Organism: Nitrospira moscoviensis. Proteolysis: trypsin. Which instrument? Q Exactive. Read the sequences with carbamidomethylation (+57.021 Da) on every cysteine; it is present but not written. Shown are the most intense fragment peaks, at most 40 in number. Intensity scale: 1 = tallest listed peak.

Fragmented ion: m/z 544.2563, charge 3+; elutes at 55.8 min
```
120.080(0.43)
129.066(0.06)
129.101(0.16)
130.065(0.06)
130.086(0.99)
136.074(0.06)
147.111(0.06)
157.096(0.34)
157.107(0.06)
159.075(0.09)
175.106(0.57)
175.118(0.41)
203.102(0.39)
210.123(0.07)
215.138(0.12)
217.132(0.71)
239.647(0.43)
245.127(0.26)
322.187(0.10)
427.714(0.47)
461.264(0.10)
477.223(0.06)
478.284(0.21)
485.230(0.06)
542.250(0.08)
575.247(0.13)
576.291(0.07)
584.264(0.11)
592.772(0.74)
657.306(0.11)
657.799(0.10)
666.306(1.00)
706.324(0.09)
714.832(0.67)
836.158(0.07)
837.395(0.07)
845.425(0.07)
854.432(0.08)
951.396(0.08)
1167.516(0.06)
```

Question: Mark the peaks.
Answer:
175.118 → y_1
478.284 → y_3
239.647 → y_3^2
427.714 → y_6^2
485.230 → y_7^2
542.250 → y_8^2
592.772 → y_9^2
666.306 → y_10^2
714.832 → y_11^2
203.102 → b_2
157.107 → y_1-H2O
461.264 → y_3-NH3
576.291 → y_4-NH3
837.395 → y_6-NH3
1167.516 → y_9-NH3
584.264 → y_9-NH3^2
657.306 → y_10-H2O^2
657.799 → y_10-NH3^2
706.324 → y_11-NH3^2
175.106 → a_2
217.132 → internal-PF-CO
245.127 → internal-PF
575.247 → internal-PFTND
120.080 → imm F

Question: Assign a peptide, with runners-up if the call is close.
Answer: TTPFTNDNFDFRR
Probability correct: 99%
Alternatives: n/a

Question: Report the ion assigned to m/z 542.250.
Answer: At m/z 542.250: y_8^2, corresponding to the last 8 residues (NDNFDFRR), charge 2+.

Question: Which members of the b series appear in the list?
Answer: b2.

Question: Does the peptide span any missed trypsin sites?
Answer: Missed cleavages: 1; C-terminal to R12.